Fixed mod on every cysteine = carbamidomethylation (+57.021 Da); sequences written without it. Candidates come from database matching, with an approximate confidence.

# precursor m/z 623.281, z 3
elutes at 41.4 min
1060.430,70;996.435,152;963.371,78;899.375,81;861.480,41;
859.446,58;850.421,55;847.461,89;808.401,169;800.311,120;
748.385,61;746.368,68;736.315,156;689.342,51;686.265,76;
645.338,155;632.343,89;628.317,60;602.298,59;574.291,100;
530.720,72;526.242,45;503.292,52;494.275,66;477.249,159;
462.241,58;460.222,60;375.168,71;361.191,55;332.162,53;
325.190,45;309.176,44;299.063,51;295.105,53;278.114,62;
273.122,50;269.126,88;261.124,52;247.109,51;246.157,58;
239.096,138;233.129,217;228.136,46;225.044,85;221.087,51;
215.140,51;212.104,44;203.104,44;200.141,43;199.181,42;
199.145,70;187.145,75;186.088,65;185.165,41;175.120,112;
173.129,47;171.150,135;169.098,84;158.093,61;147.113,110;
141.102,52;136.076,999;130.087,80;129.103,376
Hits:
1. AKYNPAYPYNCTMM[Oxidation]K [50%]
2. AKYNPAYPYNCTM[Oxidation]MK [45%]
Source protein: Nitrite oxidoreductase subunit A (narG, Q1PZD8)
Species: Kuenenia stuttgartiensis
Peak annotations, taking the likeliest candidate:
| m/z | ion |
|---|---|
| 129.103 | y1-H2O |
| 130.087 | y1-NH3 |
| 136.076 | Imm-Y |
| 147.113 | y1 |
| 200.141 | b2 |
| 332.162 | internal PAY |
| 361.191 | y3-CH4SO |
| 375.168 | internal YNP |
| 460.222 | b4-NH3 |
| 462.241 | y4-CH4SO |
| 477.249 | b4 |
| 526.242 | y4 |
| 530.720 | y8^2 |
| 574.291 | b5 |
| 628.317 | b6-NH3 |
| 645.338 | b6 |
| 686.265 | y5 |
| 736.315 | y6-CH4SO |
| 800.311 | y6 |
| 808.401 | b7 |
| 899.375 | y7-CH4SO |
| 963.371 | y7 |
| 996.435 | y8-CH4SO |
| 1060.430 | y8 |

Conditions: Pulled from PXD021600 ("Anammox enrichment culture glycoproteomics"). Organisms in this study: Candidatus Kuenenia stuttgartensis and Candidatus Brocadia sapporoensis. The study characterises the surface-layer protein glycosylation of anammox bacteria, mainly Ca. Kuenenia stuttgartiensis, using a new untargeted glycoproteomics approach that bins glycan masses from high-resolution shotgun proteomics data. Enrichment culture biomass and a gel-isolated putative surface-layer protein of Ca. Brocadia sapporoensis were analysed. Protease used: trypsin. Instrument: Q Exactive (fragmentation by HCD).